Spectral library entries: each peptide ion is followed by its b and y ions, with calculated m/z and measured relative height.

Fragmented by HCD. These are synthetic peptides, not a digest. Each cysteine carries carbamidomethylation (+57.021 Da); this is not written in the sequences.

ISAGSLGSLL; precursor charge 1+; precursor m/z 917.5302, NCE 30
416.214  1000 (b5)
201.123  582 (b2)
673.352  535 (b8)
329.182  512 (b4)
502.324  419 (y5)
529.298  419 (b6)
586.320  302 (b7)
786.436  233 (b9)
245.186  186 (y2)
589.356  186 (y6)

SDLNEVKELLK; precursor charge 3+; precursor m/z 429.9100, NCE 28
543.332  1000 (y9 2+)
600.845  580 (y10 2+)
486.790  510 (y8 2+)
203.066  270 (b2)
147.113  180 (y1)
630.419  130 (y5)
729.487  130 (y6)
858.529  130 (y7)
502.324  100 (y4)
972.572  90 (y8)
260.197  70 (y2)
365.247  70 (y6 2+)
316.150  40 (b3)
373.281  40 (y3)
429.768  40 (y7 2+)
315.713  30 (y5 2+)
559.236  20 (b5)
915.442  20 (b8)

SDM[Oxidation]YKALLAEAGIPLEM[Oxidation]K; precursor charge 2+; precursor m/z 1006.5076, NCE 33
633.328  1000 (y5)
350.102  320 (b3)
294.148  220 (y2)
712.297  180 (b6)
825.381  150 (b7)
1074.550  140 (y10)
874.470  130 (y8)
513.165  110 (b4)
938.465  80 (b8)
1266.604  80 (b12)
423.191  70 (y3)
1187.634  70 (y11)
803.433  60 (y7)
1371.755  60 (y13)
1379.688  60 (b13)
641.260  50 (b5)
1003.513  50 (y9)
147.113  40 (y1)
536.275  40 (y4)
1009.502  40 (b9)
1300.718  40 (y12)
203.066  30 (b2)
746.412  30 (y6)
1138.545  30 (b10)
633.805  20 (b12 2+)
1209.582  20 (b11)
1499.850  20 (y14)
569.776  10 (b10 2+)
605.295  10 (b11 2+)
690.347  10 (b13 2+)

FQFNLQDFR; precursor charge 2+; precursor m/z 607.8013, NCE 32
939.468  1000 (y7)
276.134  540 (b2)
322.187  540 (y2)
792.400  320 (y6)
565.273  190 (y4)
678.357  160 (y5)
437.214  120 (y3)
175.119  70 (y1)
423.203  40 (b3)
1067.527  30 (y8)
537.246  10 (b4)
650.330  10 (b5)

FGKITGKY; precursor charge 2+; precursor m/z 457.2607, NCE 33
182.081  1000 (y1)
468.245  500 (y4)
581.329  480 (y5)
446.276  430 (b4)
766.446  430 (y7)
333.192  330 (b3)
604.345  330 (b6)
383.727  300 (y7 2+)
367.198  260 (y3)
310.176  250 (y2)
355.216  170 (y6 2+)
709.424  170 (y6)
547.324  160 (b5)
205.097  130 (b2)
366.724  130 (b7 2+)
732.440  110 (b7)
302.676  40 (b6 2+)

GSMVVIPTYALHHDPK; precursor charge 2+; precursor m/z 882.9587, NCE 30
1178.595  1000 (y10)
375.170  420 (b4)
474.238  420 (b5)
244.166  280 (y2)
1291.679  190 (y11)
276.101  150 (b3)
589.801  110 (y10 2+)
1390.748  90 (y12)
587.322  70 (b6)
1521.752  70 (b14)
496.251  60 (y4)
633.310  60 (y5)
646.343  60 (y11 2+)
147.113  50 (y1)
817.432  40 (y7)
1081.542  20 (y9)
745.412  10 (y13 2+)
761.380  10 (b14 2+)
980.495  10 (y8)

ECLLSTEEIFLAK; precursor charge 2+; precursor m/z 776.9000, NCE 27
1037.551  1000 (y9)
290.081  420 (b2)
1150.635  420 (y10)
403.165  410 (b3)
950.519  300 (y8)
1263.719  230 (y11)
478.302  150 (y4)
849.472  140 (y7)
218.150  100 (y2)
331.234  90 (y3)
516.249  80 (b4)
720.429  80 (y6)
591.386  50 (y5)
147.113  40 (y1)
603.281  20 (b5)
712.379  20 (y12 2+)
632.363  10 (y11 2+)
962.414  10 (b8)

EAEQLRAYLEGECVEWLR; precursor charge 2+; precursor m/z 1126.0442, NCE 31
1061.523  1000 (y17 2+)
175.119  667 (y1)
474.282  667 (y3)
961.474  667 (b8)
1048.488  667 (y8)
1203.600  333 (b10)

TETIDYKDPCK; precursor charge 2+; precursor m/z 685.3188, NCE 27
404.196  1000 (y3)
966.441  560 (b8)
570.274  400 (y9 2+)
925.408  380 (y7)
231.098  320 (b2)
332.145  230 (b3)
1139.540  220 (y9)
810.381  180 (y6)
1038.492  150 (y8)
519.223  110 (y4)
647.318  90 (y5)
560.256  80 (b5)
147.113  70 (y1)
307.143  70 (y2)
519.750  50 (y8 2+)
634.795  50 (y10 2+)
463.208  30 (y7 2+)
1223.525  30 (b10)
445.229  20 (b4)
723.320  20 (b6)
851.415  20 (b7)
405.694  10 (y6 2+)

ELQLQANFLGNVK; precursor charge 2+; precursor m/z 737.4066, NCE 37
417.246  1000 (y4)
862.478  712 (y8)
371.193  593 (b3)
530.330  508 (y5)
791.441  407 (y7)
990.537  356 (y9)
677.398  322 (y6)
1103.621  322 (y10)
147.113  254 (y1)
360.224  254 (y3)
243.134  220 (b2)
246.181  203 (y2)
484.277  68 (b4)
1231.679  51 (y11)
339.203  17 (y6 2+)
797.415  17 (b7)

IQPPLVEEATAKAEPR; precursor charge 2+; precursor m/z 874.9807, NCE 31
754.409  1000 (y14 2+)
1507.812  130 (y14)
705.883  100 (y13 2+)
272.172  90 (y2)
1101.553  60 (y10)
1410.759  60 (y13)
242.150  50 (b2)
843.468  40 (y8)
1200.622  40 (y11)
972.511  30 (y9)
657.357  20 (y12 2+)
671.383  20 (y6)
772.431  20 (y7)
1313.706  20 (y12)
175.119  10 (y1)

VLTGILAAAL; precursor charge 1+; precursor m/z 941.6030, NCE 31
484.313  1000 (b5)
371.229  770 (b4)
668.434  500 (b7)
739.471  420 (b8)
597.397  270 (b6)
213.160  190 (b2)
810.508  180 (b9)
314.207  100 (b3)
203.139  90 (y2)
274.176  80 (y3)
458.297  70 (y5)